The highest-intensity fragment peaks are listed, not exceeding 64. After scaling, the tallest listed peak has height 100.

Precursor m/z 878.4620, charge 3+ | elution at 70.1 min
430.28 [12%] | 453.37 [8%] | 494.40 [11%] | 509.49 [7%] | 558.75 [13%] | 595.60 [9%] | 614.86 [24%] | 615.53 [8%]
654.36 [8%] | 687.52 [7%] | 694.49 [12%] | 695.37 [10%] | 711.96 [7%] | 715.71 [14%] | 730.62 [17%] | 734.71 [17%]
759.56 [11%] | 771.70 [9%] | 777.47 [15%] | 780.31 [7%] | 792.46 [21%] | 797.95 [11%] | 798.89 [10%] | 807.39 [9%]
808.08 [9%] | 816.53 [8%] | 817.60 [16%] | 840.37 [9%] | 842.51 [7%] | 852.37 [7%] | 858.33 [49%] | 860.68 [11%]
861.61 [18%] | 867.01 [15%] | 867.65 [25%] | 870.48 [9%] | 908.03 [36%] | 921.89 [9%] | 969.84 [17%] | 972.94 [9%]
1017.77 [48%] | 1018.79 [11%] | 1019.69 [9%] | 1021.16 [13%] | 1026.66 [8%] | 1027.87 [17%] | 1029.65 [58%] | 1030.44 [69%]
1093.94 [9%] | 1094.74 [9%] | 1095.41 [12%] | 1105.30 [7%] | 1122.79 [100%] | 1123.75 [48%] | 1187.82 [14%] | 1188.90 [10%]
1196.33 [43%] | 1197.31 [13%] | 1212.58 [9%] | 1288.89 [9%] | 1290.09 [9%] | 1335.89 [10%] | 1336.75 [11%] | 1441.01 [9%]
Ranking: {"QNFGEDEVTIIVTGLPQTSETVKK": 0.99}
Calculated monoisotopic mass: 2632.3596 Da
Precursor error: +1.7 ppm
Bonds covered: 10 of 23
Measured neutral mass: 2632.364 Da
Residues the ladder does not order: Q1-N2, G4-E5, D6-E7, T9-I11, G14-L15, P16-Q17, T18-K24
Peaks accounted for:
y9++ 509.49
y13++ 694.49
y7 792.46
y16++ 858.33
y17++ 908.03
b17++ 921.89
y9 1017.77
y9 M+1 1018.79
y19++ 1029.65
y21++ 1122.79
y11 1187.82
y11 M+1 1188.90
y22++ 1196.33
y12 1288.89

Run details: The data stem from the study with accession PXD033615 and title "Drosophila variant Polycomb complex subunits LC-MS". The sample was sourced from Drosophila melanogaster. Sample conditions: material: embryo nuclear extract; time: 12 to 24 h embryos; treatment: bait Ez and jing (split-tag); genotype: split-tag transgenic line; method: split-tag affinity purification. The digestion used trypsin. Precursors were fragmented using CID. Fragment tolerance: 0.5 m/z.